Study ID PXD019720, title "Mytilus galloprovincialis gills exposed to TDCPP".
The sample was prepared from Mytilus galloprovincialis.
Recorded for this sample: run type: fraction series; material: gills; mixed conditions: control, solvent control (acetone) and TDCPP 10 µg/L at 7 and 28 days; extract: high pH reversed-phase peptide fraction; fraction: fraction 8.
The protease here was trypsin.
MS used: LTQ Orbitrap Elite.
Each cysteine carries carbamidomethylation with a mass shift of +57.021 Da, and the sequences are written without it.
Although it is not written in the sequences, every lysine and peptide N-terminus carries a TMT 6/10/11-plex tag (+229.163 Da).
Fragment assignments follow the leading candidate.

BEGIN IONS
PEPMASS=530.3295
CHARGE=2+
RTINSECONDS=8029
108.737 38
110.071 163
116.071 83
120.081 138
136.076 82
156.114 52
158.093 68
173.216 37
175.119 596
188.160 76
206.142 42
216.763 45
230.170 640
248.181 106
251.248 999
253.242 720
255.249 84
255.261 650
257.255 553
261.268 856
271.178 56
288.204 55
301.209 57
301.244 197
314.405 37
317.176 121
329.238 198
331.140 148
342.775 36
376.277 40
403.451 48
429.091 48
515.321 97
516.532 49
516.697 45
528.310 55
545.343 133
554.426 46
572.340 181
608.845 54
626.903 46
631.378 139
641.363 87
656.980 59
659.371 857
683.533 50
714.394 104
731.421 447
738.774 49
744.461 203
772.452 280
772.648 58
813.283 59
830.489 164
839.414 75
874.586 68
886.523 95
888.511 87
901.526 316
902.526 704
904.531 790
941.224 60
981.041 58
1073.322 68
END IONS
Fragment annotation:
* 175.119 = y1
* 288.204 = y2
* 545.343 = y5
* 731.421 = y6
* 329.238 = b1
* 515.321 = b2
* 572.340 = b3
* 659.371 = b4
* 772.452 = b5
* 158.093 = y1-NH3
* 271.178 = y2-NH3
* 528.310 = y5-NH3
* 714.394 = y6-NH3
* 641.363 = b4-H2O
* 301.244 = a1
* 631.378 = a4
* 744.461 = a5
* 331.140 = int WGS
* 230.170 = intact tag
Suggested sequence: VWGSLIR
Match probability: 98%
Other contenders: none in contention
PTMs: only the fixed ones
Monoisotopic mass: 1058.6440 Da
Precursor mass error: +0.5 ppm
Explained intensity: 36%
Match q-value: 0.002
Measured neutral mass: 1058.644 Da